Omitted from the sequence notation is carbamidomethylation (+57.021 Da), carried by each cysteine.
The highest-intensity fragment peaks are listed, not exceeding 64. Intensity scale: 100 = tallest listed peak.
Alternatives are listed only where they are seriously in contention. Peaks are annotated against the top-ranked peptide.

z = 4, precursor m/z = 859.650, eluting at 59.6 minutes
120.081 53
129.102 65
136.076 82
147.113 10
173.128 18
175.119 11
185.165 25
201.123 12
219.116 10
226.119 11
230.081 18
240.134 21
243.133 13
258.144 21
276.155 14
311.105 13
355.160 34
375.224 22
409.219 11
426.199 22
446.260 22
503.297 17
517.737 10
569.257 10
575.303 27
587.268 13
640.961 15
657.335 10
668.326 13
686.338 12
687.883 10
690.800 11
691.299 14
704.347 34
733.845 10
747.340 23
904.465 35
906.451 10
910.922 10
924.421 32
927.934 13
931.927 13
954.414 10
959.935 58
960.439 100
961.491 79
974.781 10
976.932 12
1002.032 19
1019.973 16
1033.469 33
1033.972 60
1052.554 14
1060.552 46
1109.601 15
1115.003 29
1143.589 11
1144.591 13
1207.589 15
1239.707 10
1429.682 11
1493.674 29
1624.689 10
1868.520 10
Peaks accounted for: 120.081 is immonium F, 129.102 is y1-H2O, 136.076 is immonium Y, 147.113 is y1, 173.128 is int SI-CO, 201.123 is int SI, 243.133 is int IE, 258.144 is y2-H2O, 276.155 is y2, 311.105 is int YM(ox), 355.160 is int PEQ, 375.224 is y3, 409.219 is y7²⁺, 426.199 is int PEQA, 446.260 is y4, 503.297 is b5, 575.303 is y5, 686.338 is y6-H2O, 690.800 is b12²⁺, 691.299 is b12²⁺ M+1, 704.347 is y6, 747.340 is b13²⁺, 904.465 is y8, 924.421 is b16²⁺, 959.935 is b17²⁺, 960.439 is b17²⁺ M+1, 961.491 is y9, 1033.469 is b18²⁺, 1033.972 is b18²⁺ M+1, 1060.552 is y10, 1115.003 is b19²⁺, 1143.589 is y11-CH4SO, 1144.591 is y11-CH4SO M+1, 1207.589 is y11, 1429.682 is b13-CH4SO, 1493.674 is b13
Leading candidate: GFKGIM(ox)EGEYDHLPEQAFYM(ox)VGSIEEAVEK
Posterior probability: 99%
Other possibilities: none found
PTMs: oxidation on M6 and oxidation on M20
Calculated mass: 3434.5687 Da
Intensity explained: 76%
Species: Escherichia coli
Order not fixed by the main ion series: G1-I5, M6-H12, P14-Q16

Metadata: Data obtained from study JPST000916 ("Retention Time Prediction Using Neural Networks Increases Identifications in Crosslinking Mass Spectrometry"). The biological source of the sample is Escherichia coli. Conditions of this sample: material: Fanconi anaemia monoubiquitin ligase complex; extract: SCX fractionation; fraction: SCX 25 to 28. The proteins underwent trypsin digestion. The measurements were made on Q Exactive.